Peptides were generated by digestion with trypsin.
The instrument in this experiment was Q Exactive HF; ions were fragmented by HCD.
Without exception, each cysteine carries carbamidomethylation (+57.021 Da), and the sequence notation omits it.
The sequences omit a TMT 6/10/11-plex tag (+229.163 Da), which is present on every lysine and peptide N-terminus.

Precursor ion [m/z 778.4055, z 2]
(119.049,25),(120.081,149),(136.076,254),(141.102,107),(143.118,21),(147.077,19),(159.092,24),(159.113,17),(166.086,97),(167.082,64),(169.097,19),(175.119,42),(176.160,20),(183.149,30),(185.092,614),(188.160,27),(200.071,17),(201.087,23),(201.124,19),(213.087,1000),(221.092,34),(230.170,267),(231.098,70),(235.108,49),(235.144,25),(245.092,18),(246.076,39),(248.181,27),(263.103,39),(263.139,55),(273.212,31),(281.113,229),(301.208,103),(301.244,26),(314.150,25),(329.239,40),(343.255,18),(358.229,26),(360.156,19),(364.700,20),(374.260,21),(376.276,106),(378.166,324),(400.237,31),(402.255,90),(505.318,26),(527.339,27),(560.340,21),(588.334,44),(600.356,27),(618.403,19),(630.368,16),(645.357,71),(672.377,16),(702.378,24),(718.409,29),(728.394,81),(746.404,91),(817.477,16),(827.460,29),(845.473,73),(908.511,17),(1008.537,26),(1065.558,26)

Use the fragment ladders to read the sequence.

Neutral mass 1554.796 Da (precursor m/z 778.4055, 2+).

y series | from C-terminus | start H2O + H+ (19.018):
y1 166.086: +147.068 = F
y2 281.113: +115.027 = D
y3 378.166: +97.053 = P
The gap from the last y ion to the whole peptide (MH+) is 1177.64, which corresponds to an unassigned stretch

In the b series, reading runs from the N-terminus and begins at a proton (1.007):
b1 301.208: +300.201 = A with the terminal +229.16
b2 402.255: +101.047 = T
b3 588.334: +186.079 = W
b4 645.357: +57.023 = G
b5 746.404: +101.047 = T
b6 845.473: +99.069 = V
b7 1008.537: +163.064 = Y
b8 1065.558: +57.021 = G

Joining the ladders at b 1065.558 and y 378.166: 113.09 = L/I

The peptide comes out as ATWGTVYGLPDF, calculated mass 1554.792 Da. Telling L from I takes more than these masses.

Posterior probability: 0.99
Fragment assignments: imm F at 120.081, imm Y at 136.076, imm W at 159.092, y1 at 166.086, whole tag at 230.170, y2-H2O at 263.103, a1 at 273.212, y2 at 281.113, b1 at 301.208, y3-H2O at 360.156, a2 at 374.260, y3 at 378.166, b2 at 402.255, a3 at 560.340, b3 at 588.334, b4 at 645.357, a5 at 718.409, b5-H2O at 728.394, b5 at 746.404, a6 at 817.477, b6-H2O at 827.460, b6 at 845.473, b7 at 1008.537, b8 at 1065.558